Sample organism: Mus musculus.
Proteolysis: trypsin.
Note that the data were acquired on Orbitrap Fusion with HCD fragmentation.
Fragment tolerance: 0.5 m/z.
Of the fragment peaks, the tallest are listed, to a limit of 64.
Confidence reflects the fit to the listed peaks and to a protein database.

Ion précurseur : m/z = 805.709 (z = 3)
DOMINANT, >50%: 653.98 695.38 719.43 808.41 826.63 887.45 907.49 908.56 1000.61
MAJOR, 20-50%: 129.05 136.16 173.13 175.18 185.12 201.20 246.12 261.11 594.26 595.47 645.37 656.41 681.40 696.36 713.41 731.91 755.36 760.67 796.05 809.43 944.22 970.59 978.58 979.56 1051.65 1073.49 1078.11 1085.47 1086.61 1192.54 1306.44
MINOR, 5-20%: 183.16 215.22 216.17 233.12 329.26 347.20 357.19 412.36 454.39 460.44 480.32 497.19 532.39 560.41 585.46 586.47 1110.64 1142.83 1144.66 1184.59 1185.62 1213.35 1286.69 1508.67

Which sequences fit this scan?
MEDEMDRLATNMAVITNFSAR
Chance of being right: 99%

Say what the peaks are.
- 808.41: y7
- 907.49: y8
- 695.38: y6
- 653.98: b11++
- 908.56: y8 13C
- 719.43: b12++
- 809.43: y7 13C
- 978.58: y9
- 1085.47: b19++
- 1078.11: y19++
- 594.26: y5
- 1073.49: b9-H2O
- 979.56: y9 13C
- 261.11: b2
- 175.18: y1
- 246.12: y2
- 1306.44: b11
- 1192.54: b10
- 233.12: a2
- 1142.83: y20++
- 480.32: y4
- 454.39: b7++ or y8++
- 1508.67: b13

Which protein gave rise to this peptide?
Vacuolar protein sorting-associated protein 51 homolog (Vps51, Q3UVL4), residues 132 to 152.

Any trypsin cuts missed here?
1, namely after R7.